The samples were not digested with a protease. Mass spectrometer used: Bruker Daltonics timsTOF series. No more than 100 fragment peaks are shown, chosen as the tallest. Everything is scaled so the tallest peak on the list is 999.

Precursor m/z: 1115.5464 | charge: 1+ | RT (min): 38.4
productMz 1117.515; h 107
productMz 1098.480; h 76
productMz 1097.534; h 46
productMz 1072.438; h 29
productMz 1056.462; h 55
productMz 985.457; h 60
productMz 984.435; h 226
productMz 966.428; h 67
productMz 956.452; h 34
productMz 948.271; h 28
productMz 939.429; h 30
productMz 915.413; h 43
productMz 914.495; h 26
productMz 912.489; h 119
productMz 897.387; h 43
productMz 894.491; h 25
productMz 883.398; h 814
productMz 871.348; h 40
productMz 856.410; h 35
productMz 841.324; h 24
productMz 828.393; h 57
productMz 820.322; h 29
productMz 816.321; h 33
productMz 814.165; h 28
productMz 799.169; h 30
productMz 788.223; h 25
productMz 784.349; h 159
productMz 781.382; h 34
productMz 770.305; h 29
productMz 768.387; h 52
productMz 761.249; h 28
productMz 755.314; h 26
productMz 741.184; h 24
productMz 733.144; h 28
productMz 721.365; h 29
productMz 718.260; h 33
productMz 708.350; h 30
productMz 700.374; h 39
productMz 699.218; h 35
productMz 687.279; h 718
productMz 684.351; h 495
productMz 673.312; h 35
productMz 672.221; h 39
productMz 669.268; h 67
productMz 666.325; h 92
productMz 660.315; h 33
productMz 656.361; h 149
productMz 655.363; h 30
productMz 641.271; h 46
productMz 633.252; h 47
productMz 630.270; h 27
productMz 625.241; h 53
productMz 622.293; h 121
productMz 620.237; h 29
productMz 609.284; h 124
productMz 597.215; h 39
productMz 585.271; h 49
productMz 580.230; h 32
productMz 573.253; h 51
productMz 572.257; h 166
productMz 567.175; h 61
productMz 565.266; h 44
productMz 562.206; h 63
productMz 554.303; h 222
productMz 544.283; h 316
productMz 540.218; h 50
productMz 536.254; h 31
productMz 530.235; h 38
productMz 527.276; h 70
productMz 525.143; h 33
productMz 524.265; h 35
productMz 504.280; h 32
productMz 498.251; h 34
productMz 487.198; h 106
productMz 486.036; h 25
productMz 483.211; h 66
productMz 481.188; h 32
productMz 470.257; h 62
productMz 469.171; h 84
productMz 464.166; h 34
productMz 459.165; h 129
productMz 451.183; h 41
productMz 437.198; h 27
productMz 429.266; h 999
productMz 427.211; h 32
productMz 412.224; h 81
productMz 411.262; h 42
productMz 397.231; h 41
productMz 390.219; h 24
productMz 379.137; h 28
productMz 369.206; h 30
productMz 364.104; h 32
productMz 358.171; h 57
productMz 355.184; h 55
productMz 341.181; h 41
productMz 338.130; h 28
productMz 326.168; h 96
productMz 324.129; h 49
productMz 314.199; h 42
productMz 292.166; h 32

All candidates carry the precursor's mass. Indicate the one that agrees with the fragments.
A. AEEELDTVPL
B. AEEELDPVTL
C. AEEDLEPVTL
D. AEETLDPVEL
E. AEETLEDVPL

The peptide is AEEELDPVTL (B). b and y ions matched: 6 for A, 8 for B, 5 for C, 2 for D and 3 for E.

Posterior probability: 99%
Peak annotations: 314.199 (y3-18), 326.168 (internal LDP), 411.262 (y4-18), 429.266 (y4), 459.165 (b4), 487.198 (internal EELD), 544.283 (y5), 572.257 (b5), 573.253 (b5+i), 669.268 (b6-18), 687.279 (b6), 768.387 (y7-18), 784.349 (b7), 883.398 (b8), 956.452 (a9), 966.428 (b9-18), 984.435 (b9), 1097.534 (precursor-18), 1098.480 (precursor-17)